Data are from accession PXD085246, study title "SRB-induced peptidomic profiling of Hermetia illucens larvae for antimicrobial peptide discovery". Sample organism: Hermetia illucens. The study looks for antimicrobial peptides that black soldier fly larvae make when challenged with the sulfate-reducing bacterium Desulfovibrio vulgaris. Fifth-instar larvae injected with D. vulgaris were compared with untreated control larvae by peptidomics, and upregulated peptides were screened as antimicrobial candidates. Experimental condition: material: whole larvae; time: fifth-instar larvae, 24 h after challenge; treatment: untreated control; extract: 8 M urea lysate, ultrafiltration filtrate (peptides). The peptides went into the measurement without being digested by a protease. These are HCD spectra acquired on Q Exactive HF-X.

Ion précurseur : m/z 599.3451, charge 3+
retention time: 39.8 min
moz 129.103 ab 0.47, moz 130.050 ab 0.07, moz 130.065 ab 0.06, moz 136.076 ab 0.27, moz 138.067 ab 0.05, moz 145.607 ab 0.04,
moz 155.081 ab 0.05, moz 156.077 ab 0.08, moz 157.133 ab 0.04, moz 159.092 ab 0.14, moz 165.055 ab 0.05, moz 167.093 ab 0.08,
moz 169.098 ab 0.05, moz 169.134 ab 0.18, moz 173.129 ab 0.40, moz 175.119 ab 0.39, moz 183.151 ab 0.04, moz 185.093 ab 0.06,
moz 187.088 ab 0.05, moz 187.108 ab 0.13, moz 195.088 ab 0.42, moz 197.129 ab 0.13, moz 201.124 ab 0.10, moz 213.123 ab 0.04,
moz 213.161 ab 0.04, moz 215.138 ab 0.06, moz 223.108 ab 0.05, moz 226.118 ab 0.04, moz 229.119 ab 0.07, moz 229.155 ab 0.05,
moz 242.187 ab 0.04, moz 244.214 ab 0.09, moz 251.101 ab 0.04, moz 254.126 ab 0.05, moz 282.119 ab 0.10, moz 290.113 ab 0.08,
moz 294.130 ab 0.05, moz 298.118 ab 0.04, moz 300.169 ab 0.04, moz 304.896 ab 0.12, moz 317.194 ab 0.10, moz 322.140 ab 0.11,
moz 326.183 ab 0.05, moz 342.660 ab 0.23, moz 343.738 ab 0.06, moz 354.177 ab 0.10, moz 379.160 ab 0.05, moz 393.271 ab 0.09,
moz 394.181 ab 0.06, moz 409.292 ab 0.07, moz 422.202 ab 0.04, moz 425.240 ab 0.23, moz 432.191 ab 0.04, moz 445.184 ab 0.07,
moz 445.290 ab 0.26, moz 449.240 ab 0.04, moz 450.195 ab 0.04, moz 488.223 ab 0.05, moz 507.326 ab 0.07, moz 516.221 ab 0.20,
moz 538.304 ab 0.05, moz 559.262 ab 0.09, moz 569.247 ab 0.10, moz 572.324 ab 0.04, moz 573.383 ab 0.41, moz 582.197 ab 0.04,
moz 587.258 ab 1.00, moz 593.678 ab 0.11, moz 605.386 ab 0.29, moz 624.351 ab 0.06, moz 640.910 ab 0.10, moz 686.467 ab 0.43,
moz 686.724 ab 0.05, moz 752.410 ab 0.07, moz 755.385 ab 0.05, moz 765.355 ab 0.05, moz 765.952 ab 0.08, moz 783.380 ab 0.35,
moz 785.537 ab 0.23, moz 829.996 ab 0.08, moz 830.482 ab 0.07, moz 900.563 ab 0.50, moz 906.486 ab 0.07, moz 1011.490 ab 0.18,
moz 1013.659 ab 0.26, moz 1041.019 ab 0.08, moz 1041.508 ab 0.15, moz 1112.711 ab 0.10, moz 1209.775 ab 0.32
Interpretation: HGSYAAPVIDVLKKRAA, 99%
PTMs: none | Molecular formula: C81H134N24O22 | Monoisotopic mass: 1795.0105 Da | Precursor mass error: +1.7 ppm | Share of listed intensity explained: 65% | Backbone bonds with an ion: 13 of 16 | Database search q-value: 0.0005
Assigned peaks:
| m/z | ion |
|---|---|
| 136.076 | Imm-Y |
| 167.093 | a2 |
| 169.098 | int AP |
| 169.134 | int PV-CO |
| 195.088 | b2 |
| 197.129 | int PV |
| 201.124 | int ID-CO |
| 213.161 | int VI |
| 223.108 | int SY-CO |
| 229.119 | int ID |
| 242.187 | int LK |
| 251.101 | int SY |
| 254.126 | a3 |
| 282.119 | b3 |
| 294.130 | b6²⁺ |
| 300.169 | y3-NH3 |
| 317.194 | y3 |
| 322.140 | int SYA |
| 342.660 | b7²⁺ |
| 343.738 | y6²⁺ |
| 379.160 | int GSYA |
| 393.271 | y7²⁺ |
| 425.240 | int PVID |
| 445.184 | b4 |
| 445.290 | y4 |
| 488.223 | a5 |
| 507.326 | y9²⁺ |
| 516.221 | b5 |
| 559.262 | a6 |
| 569.247 | b6-H2O |
| 573.383 | y5 |
| 587.258 | b6 |
| 605.386 | y11²⁺ |
| 640.910 | y12²⁺ |
| 686.467 | y6 |
| 755.385 | a8 |
| 783.380 | b8 |
| 785.537 | y7 |
| 900.563 | y8 |
| 1011.490 | b10 |
| 1013.659 | y9 |
| 1112.711 | y10 |
| 1209.775 | y11 |